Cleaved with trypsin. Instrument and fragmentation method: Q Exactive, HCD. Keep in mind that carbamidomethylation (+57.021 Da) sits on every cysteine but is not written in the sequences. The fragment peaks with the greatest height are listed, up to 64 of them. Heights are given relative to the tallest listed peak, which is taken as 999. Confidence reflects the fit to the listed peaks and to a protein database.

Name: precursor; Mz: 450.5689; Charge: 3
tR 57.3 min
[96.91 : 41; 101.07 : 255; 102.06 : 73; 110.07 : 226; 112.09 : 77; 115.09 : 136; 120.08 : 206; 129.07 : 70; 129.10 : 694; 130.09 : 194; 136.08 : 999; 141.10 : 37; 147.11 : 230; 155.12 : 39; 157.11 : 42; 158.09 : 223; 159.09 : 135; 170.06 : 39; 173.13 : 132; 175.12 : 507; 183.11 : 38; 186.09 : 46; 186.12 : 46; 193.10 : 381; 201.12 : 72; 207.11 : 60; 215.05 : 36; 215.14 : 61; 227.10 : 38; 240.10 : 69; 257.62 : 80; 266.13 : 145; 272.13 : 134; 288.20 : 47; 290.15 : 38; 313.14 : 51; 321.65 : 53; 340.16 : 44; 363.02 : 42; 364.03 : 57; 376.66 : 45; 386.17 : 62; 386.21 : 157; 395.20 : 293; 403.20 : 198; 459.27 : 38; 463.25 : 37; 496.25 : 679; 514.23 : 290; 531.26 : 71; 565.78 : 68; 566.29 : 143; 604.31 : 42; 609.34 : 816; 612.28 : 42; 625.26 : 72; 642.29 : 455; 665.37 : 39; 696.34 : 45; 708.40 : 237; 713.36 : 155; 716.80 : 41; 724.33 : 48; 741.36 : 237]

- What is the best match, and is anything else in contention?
  RDNQQVITGYR
Estimated confidence: 99%

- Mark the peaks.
  136.08 (Y immonium), 609.34 (y(5)), 496.25 (y(4)), 175.12 (y(1)), 642.29 (b(5)), 395.20 (y(3)), 514.23 (b(4)), 101.07 (Q immonium), 741.36 (b(6)), 708.40 (y(6)), 158.09 (y(1)-NH3), 713.36 (a(6)), 272.13 (b(2)), 257.62 (b(4)^2), 112.09 (R-NH3 immonium), 625.26 (b(5)-NH3), 531.26 (y(9)-NH3^2), 386.17 (b(3)), 215.14 (int(IT)), 321.65 (b(5)^2), 313.14 (b(5)-NH3^2), 724.33 (b(6)-NH3), 157.11 (y(1)-H2O)

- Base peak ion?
  Peak m/z 136.08 -> Y immonium: the immonium ion of tyrosine.

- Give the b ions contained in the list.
  b2, b3, b4, b5 and b6.

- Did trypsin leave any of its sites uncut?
  Count: 1. Location: after R1.